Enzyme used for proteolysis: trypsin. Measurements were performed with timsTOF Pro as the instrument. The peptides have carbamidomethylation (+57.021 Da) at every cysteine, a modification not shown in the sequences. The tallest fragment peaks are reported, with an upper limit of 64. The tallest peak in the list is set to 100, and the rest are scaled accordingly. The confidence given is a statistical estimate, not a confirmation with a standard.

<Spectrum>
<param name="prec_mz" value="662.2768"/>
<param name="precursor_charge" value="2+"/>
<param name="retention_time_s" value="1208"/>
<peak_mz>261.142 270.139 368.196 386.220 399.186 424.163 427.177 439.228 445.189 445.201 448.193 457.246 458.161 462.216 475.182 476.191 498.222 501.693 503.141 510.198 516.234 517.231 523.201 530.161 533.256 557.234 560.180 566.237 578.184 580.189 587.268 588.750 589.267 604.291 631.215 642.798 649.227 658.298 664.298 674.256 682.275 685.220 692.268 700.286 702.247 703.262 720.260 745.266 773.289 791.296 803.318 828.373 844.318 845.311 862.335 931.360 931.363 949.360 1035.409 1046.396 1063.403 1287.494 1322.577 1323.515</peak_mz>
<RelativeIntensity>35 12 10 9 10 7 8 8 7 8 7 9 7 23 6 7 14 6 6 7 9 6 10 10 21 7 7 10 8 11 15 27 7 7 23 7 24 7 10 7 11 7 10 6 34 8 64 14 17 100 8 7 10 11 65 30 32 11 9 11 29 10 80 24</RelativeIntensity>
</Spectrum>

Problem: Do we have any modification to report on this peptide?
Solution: No modifications to list.

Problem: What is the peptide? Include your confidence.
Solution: TCSGGDAAAASNLE
Estimated confidence: 99%

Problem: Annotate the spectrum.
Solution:
  261.14 y2
  445.19 y4-17
  462.22 y4
  516.23 y5-17
  533.26 y5
  560.18 b6-18
  578.18 b6
  587.27 y6-17
  604.29 y6
  631.22 b7-18
  649.23 b7
  658.30 y7-17
  692.27 a8
  702.25 b8-18
  720.26 b8
  773.29 b9-18
  791.30 b9
  844.32 b10-18
  862.34 b10
  931.36 b11-18
  949.36 b11
  1035.41 a12
  1046.40 b12-17
  1063.40 b12

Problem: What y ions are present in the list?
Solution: y2, y4, y5 and y6.

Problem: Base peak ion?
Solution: The peak at m/z 791.296 is assigned to b9, which represents the first 9 residues (TCSGGDAAA), charge 1+.

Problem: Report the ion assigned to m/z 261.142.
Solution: The peak at m/z 261.142 comes from y2, that is, the last 2 residues (LE), charge 1+.

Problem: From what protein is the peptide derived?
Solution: Disulfide bond formation protein B (CCNA_02279, A0A0H3CBN9), residues 143 to 156.